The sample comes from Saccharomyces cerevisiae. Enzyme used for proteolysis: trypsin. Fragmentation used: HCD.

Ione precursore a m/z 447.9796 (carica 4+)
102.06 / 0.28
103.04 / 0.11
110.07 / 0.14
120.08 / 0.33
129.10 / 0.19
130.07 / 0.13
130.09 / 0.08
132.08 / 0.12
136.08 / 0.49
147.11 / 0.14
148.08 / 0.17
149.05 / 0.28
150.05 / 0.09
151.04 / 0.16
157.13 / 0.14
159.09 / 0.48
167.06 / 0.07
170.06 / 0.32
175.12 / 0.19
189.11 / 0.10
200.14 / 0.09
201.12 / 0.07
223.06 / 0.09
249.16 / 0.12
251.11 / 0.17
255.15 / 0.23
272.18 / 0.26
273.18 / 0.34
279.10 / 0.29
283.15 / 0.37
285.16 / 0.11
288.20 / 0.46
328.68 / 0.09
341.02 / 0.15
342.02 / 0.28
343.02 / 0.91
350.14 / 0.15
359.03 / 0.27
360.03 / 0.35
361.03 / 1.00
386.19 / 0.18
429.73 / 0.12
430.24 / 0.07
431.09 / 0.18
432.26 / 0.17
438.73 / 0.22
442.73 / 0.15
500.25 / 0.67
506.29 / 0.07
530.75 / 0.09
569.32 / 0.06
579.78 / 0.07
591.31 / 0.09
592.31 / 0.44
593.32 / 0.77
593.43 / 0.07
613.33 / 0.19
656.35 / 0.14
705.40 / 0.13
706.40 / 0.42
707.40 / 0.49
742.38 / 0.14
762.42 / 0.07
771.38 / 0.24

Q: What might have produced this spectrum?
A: RLDDLEYIDSHGISR, probability 99%

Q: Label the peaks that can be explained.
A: 102.06 is E immonium, 110.07 is H immonium, 136.08 is Y immonium, 175.12 is y1, 285.16 is y5++, 328.68 is y6++, 386.19 is y7++, 432.26 is y4, 442.73 is y8++, 500.25 is b4, 569.32 is y5, 579.78 is y10-H2O++, 613.33 is b5, 656.35 is y6, 742.38 is b6, 771.38 is y7

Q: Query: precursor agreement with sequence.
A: The theoretical m/z is 447.9773, which gives an error of +5.1 ppm.

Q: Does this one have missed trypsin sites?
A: It contains 1, located after R1.

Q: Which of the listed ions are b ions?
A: b4, b5 and b6.